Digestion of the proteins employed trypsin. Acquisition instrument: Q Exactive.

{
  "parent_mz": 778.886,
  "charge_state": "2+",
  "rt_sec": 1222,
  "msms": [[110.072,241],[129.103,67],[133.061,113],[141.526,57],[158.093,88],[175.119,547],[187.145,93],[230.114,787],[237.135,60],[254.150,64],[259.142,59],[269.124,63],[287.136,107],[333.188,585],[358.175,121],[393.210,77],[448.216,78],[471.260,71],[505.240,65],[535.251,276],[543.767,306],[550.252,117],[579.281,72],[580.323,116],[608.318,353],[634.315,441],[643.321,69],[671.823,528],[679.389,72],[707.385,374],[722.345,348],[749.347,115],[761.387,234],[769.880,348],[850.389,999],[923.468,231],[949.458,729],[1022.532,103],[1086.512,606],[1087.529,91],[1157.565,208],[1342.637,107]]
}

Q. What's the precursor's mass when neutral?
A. First m/z − 1.00728, then × 2: 1555.757 Da.

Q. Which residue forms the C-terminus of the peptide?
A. Arginine, symbol R.

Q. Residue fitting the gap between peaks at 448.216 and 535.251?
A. Observed 87.035, residue mass 87.032, matched to serine (S).

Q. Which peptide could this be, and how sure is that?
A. {"LTGGAAHVTDVSN[Deamidated]ASR": "high"}

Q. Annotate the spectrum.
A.
* 110.072 = Imm-H
* 158.093 = y1-17
* 175.119 = y1
* 187.145 = a2
* 237.135 = int(HV)
* 254.150 = b3-18
* 287.136 = int(TGGA)
* 333.188 = y3
* 448.216 = y4
* 471.260 = b6
* 535.251 = y5
* 543.767 = y10^2+
* 579.281 = y11^2+
* 580.323 = a7
* 608.318 = b7
* 634.315 = y6
* 643.321 = y13^2+
* 671.823 = y14^2+
* 679.389 = a8
* 707.385 = b8
* 722.345 = y15^2+
* 749.347 = y7
* 769.880 = precursor-18^2+
* 850.389 = y8
* 923.468 = b10
* 949.458 = y9
* 1022.532 = b11
* 1086.512 = y10
* 1157.565 = y11
* 1342.637 = y14

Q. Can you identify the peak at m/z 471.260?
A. Identity of m/z 471.260: b6 - the first 6 residues (LTGGAA), charge 1+.

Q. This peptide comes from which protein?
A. Glycerol kinase (glpK, Q1CXI5), residues 174 to 189.

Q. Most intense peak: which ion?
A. The signal at m/z 850.389 corresponds to y8, namely the last 8 residues (TDVSNASR), charge 1+.